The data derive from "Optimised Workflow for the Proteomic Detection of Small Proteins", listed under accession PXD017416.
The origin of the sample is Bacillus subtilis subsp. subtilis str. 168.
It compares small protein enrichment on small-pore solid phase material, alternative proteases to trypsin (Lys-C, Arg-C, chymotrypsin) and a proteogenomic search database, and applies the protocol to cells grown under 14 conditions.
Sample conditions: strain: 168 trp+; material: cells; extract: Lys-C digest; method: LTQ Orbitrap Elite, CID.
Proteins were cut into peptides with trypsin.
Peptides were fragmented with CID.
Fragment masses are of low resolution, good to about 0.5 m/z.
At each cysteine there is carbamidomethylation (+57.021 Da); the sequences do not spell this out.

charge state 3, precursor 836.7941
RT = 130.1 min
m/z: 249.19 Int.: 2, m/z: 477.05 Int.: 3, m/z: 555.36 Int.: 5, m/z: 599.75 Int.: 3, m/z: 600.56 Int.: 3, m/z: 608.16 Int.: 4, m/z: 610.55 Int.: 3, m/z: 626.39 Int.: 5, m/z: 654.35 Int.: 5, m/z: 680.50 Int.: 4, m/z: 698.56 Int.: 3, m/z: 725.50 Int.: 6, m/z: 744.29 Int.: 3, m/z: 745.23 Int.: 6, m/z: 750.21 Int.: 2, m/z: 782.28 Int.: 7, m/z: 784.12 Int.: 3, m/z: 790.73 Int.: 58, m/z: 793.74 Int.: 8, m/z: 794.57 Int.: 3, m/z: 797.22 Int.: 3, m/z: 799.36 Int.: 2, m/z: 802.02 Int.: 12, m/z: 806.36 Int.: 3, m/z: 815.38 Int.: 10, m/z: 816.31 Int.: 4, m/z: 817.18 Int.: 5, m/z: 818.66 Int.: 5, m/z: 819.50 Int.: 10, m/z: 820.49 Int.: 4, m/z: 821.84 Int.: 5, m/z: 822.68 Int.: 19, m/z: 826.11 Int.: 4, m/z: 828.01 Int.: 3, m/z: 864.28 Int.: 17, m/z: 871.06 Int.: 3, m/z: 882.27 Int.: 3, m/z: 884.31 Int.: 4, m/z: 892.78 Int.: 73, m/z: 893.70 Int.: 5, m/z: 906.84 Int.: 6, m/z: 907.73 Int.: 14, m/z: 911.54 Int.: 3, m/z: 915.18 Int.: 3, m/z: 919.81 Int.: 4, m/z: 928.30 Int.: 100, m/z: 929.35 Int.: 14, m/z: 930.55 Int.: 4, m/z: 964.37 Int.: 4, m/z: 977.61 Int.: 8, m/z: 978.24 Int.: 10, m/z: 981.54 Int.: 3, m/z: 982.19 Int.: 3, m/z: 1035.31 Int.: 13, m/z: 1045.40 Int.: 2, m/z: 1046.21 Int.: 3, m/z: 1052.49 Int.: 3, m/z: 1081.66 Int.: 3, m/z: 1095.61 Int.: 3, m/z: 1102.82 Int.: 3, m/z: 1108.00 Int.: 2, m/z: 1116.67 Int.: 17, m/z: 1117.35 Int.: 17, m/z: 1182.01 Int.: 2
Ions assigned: 249.19 [a2], 555.36 [b4], 654.35 [b5], 782.28 [b7], 790.73 [y13^2], 864.28 [y14^2], 892.78 [y15^2], 928.30 [y16^2], 977.61 [y17^2], 1035.31 [y18^2]
Ranked matches:
- YIYDVAGFPK[Carbamyl]IRAQELINNLK [0.30]